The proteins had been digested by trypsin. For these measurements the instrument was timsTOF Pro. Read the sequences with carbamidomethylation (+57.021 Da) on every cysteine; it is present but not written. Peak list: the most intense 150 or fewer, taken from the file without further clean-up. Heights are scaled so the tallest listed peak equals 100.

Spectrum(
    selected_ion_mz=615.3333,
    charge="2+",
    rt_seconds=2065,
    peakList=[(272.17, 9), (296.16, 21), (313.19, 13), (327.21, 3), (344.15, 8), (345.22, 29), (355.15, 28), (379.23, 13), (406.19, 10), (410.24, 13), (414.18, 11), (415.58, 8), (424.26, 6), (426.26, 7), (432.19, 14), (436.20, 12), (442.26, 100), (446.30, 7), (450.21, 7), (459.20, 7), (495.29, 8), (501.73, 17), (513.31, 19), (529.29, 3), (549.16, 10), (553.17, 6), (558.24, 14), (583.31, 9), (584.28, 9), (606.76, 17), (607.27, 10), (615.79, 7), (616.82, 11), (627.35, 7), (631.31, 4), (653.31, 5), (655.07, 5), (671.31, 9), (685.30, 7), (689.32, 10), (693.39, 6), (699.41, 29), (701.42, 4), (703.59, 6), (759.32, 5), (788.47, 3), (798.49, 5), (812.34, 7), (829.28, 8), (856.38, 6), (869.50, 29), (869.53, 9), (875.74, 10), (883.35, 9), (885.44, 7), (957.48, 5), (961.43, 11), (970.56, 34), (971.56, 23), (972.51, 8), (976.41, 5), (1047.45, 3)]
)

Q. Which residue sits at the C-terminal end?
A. Lysine (K).

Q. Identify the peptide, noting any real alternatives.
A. CVTAVSVAPPTK - very high, 99%

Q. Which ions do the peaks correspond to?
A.
345.22,y3
442.26,y4
513.31,y5
699.41,y7
798.49,y8
869.50,y9
970.56,y10
432.19,b4
885.44,b9
424.26,y4-H2O
495.29,y5-H2O
426.26,y9-H2O²⁺
414.18,b4-H2O
296.16,internal PPT
971.56,y10 iso1

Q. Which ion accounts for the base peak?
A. It is y4 at m/z 442.26: the last 4 residues (PPTK), charge 1+.